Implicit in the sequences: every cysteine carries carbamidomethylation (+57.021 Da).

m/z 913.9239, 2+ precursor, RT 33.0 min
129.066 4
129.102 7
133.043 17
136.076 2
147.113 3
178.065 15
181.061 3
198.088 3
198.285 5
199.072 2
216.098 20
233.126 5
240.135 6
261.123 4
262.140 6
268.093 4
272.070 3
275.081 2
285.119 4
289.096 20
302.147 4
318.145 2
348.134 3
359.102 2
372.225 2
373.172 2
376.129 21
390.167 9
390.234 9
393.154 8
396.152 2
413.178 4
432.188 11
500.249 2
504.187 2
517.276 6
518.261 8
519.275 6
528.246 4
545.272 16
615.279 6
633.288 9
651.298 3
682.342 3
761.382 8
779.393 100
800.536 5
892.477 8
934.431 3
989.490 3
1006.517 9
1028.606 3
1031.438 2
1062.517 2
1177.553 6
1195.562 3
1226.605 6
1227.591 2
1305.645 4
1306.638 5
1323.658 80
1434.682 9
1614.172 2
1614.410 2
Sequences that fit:
  TNCQPGYNIPYEKDK (0.99)
Mods: only the fixed ones | Chemical formula: C79H119N21O27S | Calculated mass: 1825.8305 Da | Cleavages seen: 12 of 14 | Protein: Cathepsin B-like cysteine proteinase (cb2, Q95PM1) | Species: Schistosoma mansoni | Observed mass: 1825.833 Da | Order not fixed by the main ion series: T1-N2, G6-Y7
What each peak is:
y(6)+ 779.393
y(11)+ 1323.658
b(3)+ 376.129
b(2)+ 216.098
internal CQ 289.096
C(cam) immonium 133.043
internal PGYNI 545.272
internal PGYN 432.188
internal PYEKD 633.288
y(12)-NH3+ 1434.682
y(8)+ 1006.517
internal PYE 390.167
y(3)+ 390.234
y(7)+ 892.477
internal PYEK 518.261
y(6)-H2O+ 761.382
y(1)-H2O+ 129.102
y(10)+ 1226.605
y(4)+ 519.275
y(2)+ 262.140
y(11)-NH3+ 1306.638
internal PY 261.123
y(11)-H2O+ 1305.645
b(2)-H2O+ 198.088
a(3)+ 348.134
y(8)-NH3+ 989.490
y(1)+ 147.113
y(5)+ 682.342
b(4)+ 504.187
b(2)-NH3+ 199.072
internal NC 275.081
b(3)-NH3+ 359.102
Y immonium 136.076
y(3)-H2O+ 372.225
internal EKD 373.172
internal PGY 318.145

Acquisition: Biological source: Schistosoma mansoni. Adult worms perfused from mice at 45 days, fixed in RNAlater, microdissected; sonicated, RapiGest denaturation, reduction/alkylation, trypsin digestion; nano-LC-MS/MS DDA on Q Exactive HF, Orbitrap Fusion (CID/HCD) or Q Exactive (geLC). Sample details: material: esophageal fragment; time: adult, 45 days after mouse infection. Enzyme used for proteolysis: trypsin.